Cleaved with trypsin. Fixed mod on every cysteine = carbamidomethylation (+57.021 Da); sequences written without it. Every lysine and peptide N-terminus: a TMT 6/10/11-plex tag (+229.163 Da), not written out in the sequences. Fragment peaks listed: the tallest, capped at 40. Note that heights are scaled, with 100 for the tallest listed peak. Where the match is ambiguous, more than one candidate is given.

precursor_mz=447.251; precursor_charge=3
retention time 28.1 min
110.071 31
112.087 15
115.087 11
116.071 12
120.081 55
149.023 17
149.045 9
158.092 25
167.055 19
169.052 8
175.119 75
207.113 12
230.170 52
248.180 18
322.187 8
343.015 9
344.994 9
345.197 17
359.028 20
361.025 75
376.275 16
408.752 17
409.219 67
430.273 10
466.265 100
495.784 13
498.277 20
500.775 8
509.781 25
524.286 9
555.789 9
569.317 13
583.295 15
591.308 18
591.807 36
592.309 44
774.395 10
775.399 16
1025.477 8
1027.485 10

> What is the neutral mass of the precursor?
It is 1338.731 Da, since (m/z − 1.00728) × 3 gives that value.

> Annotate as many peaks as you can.
175.119 = y1, 322.187 = y2, 409.219 = y3, 498.277 = y6^2, 345.197 = b1, 408.752 = b3^2, 466.265 = b4^2, 509.781 = b5^2, 158.092 = y1-17, 500.775 = b5-18^2, 112.087 = imm R-17, 120.081 = imm F, 230.170 = cleaved tag

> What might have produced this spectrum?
{"DKNDSFR": "99%"}